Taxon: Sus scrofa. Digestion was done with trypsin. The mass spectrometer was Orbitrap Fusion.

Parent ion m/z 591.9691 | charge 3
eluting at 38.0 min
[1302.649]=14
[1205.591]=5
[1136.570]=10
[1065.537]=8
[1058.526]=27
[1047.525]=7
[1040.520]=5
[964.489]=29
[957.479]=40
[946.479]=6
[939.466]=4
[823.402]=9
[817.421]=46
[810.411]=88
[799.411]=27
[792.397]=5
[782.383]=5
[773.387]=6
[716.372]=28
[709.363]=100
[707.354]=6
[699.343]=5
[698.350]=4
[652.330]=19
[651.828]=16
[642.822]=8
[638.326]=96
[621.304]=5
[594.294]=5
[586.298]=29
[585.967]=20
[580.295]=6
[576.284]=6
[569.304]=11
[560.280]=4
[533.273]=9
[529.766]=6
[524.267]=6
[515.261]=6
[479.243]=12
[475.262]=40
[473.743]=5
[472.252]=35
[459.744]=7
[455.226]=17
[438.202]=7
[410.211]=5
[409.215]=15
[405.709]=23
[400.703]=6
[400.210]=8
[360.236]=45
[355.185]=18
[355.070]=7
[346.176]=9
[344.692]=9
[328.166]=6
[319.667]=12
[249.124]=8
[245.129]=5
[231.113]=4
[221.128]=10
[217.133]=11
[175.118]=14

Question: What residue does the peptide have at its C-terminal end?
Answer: Arginine (R).

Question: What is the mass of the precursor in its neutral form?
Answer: 1772.885 Da, which is the difference m/z − 1.00728 multiplied by 3.

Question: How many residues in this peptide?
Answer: It has 15 residues.

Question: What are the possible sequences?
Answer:
  KTNQPFTFTAYDGKR: 99%

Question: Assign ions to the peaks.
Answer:
- 175.118: y1
- 217.133: internal PF-CO
- 221.128: internal FT-CO
- 231.113: internal FT-H2O
- 245.129: internal PF
- 249.124: internal FT
- 319.667: y5(2+)
- 346.176: y6-H2O(2+)
- 355.185: y6(2+)
- 360.236: y3
- 400.210: b7-H2O(2+)
- 400.703: b7-NH3(2+)
- 405.709: y7(2+)
- 409.215: b7(2+)
- 455.226: b4-NH3
- 472.252: b4
- 473.743: b8-H2O(2+)
- 475.262: y4
- 479.243: y8(2+)
- 524.267: b9-H2O(2+)
- 529.766: y9(2+)
- 533.273: b9(2+)
- 560.280: b10-NH3(2+)
- 569.304: b5
- 585.967: precursor-H2O(3+)
- 586.298: precursor-NH3(3+)
- 594.294: y10-H2O(2+)
- 621.304: y5-NH3
- 638.326: y5
- 642.822: y11-H2O(2+)
- 651.828: y11(2+)
- 652.330: y11(2+)+i
- 699.343: b6-NH3
- 709.363: y6
- 716.372: b6
- 792.397: y7-H2O
- 799.411: b7-H2O
- 810.411: y7
- 817.421: b7
- 823.402: y14(2+)
- 939.466: y8-H2O
- 946.479: b8-H2O
- 957.479: y8
- 964.489: b8
- 1040.520: y9-H2O
- 1047.525: b9-H2O
- 1058.526: y9
- 1065.537: b9
- 1136.570: b10
- 1205.591: y10
- 1302.649: y11

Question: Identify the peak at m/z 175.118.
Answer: At m/z 175.118 the ion is y1, which denotes the last residue (R), charge 1+.

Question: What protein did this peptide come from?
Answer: Lipocalin-1 (LCN1, P53715), residues 89 to 103; it is shared, with other genes numbering 2.

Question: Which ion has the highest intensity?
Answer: That peak, m/z 709.363, is y6: the last 6 residues (AYDGKR), charge 1+.